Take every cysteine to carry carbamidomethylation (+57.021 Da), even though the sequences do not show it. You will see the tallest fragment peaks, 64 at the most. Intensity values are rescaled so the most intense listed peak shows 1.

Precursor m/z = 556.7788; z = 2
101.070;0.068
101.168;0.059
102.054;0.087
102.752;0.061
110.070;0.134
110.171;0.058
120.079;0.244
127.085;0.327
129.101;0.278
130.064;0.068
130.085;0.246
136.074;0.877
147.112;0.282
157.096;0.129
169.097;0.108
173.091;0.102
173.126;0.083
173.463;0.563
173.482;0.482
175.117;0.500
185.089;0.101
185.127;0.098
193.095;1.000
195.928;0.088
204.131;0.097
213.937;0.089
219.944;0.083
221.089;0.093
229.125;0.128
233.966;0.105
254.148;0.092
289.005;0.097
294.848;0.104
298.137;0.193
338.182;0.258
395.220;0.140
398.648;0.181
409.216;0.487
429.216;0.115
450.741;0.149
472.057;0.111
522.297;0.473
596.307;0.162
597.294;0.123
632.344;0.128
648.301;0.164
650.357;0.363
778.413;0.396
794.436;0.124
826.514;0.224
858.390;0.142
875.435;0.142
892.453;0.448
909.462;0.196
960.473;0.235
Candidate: GYNQQLAYR
P(correct): 0.99
Alternatives: n/a
Formula: C49H73N15O15
Calculated mass: 1111.5411 Da
Error: +1.8 ppm
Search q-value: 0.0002
Precursor neutral mass: 1111.543 Da
Ion assignments:
101.070;0.068 (Imm-Q)
101.168;0.059 (none)
102.054;0.087 (none)
102.752;0.061 (none)
110.070;0.134 (none)
110.171;0.058 (none)
120.079;0.244 (none)
127.085;0.327 (none)
129.101;0.278 (none)
130.064;0.068 (none)
130.085;0.246 (none)
136.074;0.877 (Imm-Y)
147.112;0.282 (none)
157.096;0.129 (none)
169.097;0.108 (none)
173.091;0.102 (none)
173.126;0.083 (none)
173.463;0.563 (none)
173.482;0.482 (none)
175.117;0.500 (y1)
185.089;0.101 (none)
185.127;0.098 (int(LA))
193.095;1.000 (a2)
195.928;0.088 (none)
204.131;0.097 (none)
213.937;0.089 (none)
219.944;0.083 (none)
221.089;0.093 (b2)
229.125;0.128 (none)
233.966;0.105 (none)
254.148;0.092 (none)
289.005;0.097 (none)
294.848;0.104 (none)
298.137;0.193 (none)
338.182;0.258 (y2)
395.220;0.140 (none)
398.648;0.181 (none)
409.216;0.487 (y3)
429.216;0.115 (none)
450.741;0.149 (none)
472.057;0.111 (none)
522.297;0.473 (y4)
596.307;0.162 (none)
597.294;0.123 (none)
632.344;0.128 (none)
648.301;0.164 (none)
650.357;0.363 (y5)
778.413;0.396 (y6)
794.436;0.124 (none)
826.514;0.224 (none)
858.390;0.142 (none)
875.435;0.142 (y7-NH3)
892.453;0.448 (y7)
909.462;0.196 (none)
960.473;0.235 (none)

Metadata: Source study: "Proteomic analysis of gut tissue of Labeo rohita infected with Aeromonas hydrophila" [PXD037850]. The sample was taken from Labeo rohita. The sample: material: intestine tissue; treatment: vehicle (PBS injection); time: 48 hours post infection. Protein digestion was performed with trypsin. The fragmentation method was HCD, and the measurements were made on Orbitrap Fusion.